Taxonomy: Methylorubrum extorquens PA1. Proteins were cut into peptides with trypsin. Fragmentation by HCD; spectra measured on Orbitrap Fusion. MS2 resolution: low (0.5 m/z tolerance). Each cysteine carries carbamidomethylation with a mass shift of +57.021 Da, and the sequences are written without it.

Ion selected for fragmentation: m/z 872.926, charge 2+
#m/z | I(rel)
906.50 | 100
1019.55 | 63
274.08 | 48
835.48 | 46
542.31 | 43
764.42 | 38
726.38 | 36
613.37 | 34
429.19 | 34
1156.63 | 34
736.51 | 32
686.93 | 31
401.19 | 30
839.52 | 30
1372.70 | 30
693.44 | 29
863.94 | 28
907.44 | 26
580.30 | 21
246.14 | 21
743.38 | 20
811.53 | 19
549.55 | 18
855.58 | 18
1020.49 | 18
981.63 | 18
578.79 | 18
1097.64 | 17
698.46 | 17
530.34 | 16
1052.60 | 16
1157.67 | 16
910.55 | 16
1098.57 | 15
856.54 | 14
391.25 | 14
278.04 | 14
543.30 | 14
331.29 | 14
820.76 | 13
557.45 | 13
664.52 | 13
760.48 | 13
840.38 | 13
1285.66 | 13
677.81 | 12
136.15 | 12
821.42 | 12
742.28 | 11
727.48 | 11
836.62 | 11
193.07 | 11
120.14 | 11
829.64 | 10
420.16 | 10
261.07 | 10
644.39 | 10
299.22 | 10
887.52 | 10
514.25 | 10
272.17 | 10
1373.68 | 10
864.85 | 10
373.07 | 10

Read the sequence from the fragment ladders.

The precursor's neutral mass is 1743.837 Da, given m/z 872.926 and charge 2+.

The y series goes from the C-terminus, and its starting value is water plus a proton (19.018):
y(n) 420.16: +401.14 = a stretch of undetermined residues
y(n) 580.30: +160.14 = C(+57.02)
y(n) 693.44: +113.14 = L/I
y(n) 764.42: +70.98 = A
y(n) 835.48: +71.06 = A
y(n) 906.50: +71.02 = A
y(n) 1019.55: +113.05 = L/I
y(n) 1156.63: +137.08 = H
y(n) 1285.66: +129.03 = E
y(n) 1372.70: +87.04 = S
Delta mass, final y ion to intact peptide (MH+): 372.14 = a gap consistent with W + W

For the b series, read from the N-terminus and start from a proton (1.007):
b2 274.08: +273.07 = a gap, perhaps C(+57.02) + L/I, or S + W
b(n) 726.38: +452.30 = a stretch of undetermined residues
b(n) 839.52: +113.14 = L/I
b(n) 910.55: +71.03 = A
b(n) 981.63: +71.08 = A
b(n) 1052.60: +70.97 = A

From b 274.08, y 1372.70 and the neutral mass: 99.07 = V

From these steps alone: <gap 273.07>VSEHLAAALC<gap 401.14>. Each L may be isoleucine.

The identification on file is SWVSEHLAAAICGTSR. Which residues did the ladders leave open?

273.07: SW, 273.111 by calculation
401.14: GTSR, 401.202 by calculation
Total: 1743.836 Da calculated, 1743.837 Da from the precursor.

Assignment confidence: 99%
Fragment matches:
m/z 420.16: y4
m/z 580.30: y5
m/z 693.44: y6
m/z 764.42: y7
m/z 835.48: y8
m/z 906.50: y9
m/z 1019.55: y10
m/z 1156.63: y11
m/z 578.79: y11^2+
m/z 1285.66: y12
m/z 1372.70: y13
m/z 686.93: y13^2+
m/z 736.51: y14^2+
m/z 829.64: y15^2+
m/z 274.08: b2
m/z 726.38: b6
m/z 839.52: b7
m/z 910.55: b8
m/z 981.63: b9
m/z 1052.60: b10
m/z 821.42: b7-18
m/z 246.14: a2
m/z 698.46: a6
m/z 811.53: a7
m/z 863.94: precursor-18^2+
m/z 727.48: b6 M+1
m/z 836.62: y8 M+1
m/z 840.38: b7 M+1
m/z 907.44: y9 M+1
m/z 1020.49: y10 M+1
m/z 1157.67: y11 M+1
m/z 1373.68: y13 M+1